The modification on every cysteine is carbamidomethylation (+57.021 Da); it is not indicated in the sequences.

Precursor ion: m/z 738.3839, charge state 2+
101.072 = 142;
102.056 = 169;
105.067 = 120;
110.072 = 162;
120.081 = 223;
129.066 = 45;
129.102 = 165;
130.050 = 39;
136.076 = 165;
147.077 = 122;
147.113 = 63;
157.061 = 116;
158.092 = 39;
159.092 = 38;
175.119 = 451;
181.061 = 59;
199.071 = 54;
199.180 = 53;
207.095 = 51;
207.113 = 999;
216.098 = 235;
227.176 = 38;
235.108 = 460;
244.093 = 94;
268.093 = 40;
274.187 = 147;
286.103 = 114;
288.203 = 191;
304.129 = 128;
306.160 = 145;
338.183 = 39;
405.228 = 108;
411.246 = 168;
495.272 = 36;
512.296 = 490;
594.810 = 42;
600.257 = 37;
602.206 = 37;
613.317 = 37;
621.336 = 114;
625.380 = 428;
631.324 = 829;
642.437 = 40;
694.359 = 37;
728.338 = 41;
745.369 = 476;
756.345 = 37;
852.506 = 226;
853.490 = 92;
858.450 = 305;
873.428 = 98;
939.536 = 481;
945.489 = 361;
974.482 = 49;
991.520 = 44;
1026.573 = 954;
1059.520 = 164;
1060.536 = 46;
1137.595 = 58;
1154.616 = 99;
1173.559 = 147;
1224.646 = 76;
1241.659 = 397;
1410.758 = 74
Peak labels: 175.119 y1 | 274.187 y2 | 411.246 y3 | 512.296 y4 | 625.380 y5 | 852.506 y7 | 939.536 y8 | 1026.573 y9 | 1154.616 y10 | 1241.659 y11 | 621.336 y11^2+ | 235.108 b2 | 158.092 y1-NH3 | 495.272 y4-NH3 | 1137.595 y10-NH3 | 1224.646 y11-NH3 | 304.129 b3-H2O | 207.113 a2 | 199.180 int. LI-CO | 216.098 int. SQ | 227.176 int. LI | 338.183 int. THV | 101.072 imm(Q) | 110.072 imm(H) | 120.081 imm(F)
Rank 1: SFSQSSNLITHVR
Certainty: 0.99
Formula: C63H102N20O21
Error: +0.3 ppm
Intensity explained: 58%
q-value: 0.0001
Protein's organism: Homo sapiens
Stretches of unproven order: S1-F2, N7-L8

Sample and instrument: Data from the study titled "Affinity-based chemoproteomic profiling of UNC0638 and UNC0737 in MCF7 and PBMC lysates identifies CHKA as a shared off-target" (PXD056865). The origin of the sample is Homo sapiens. Conditions of this sample: strain: MCF7; material: whole cell lysate; extract: affinity pull-down on immobilised UNC0965 (biotinylated UNC0638). Proteins were subjected to digestion with trypsin. Instrument for these spectra: Q Exactive. Note that fragments of known charge are reported as if singly charged.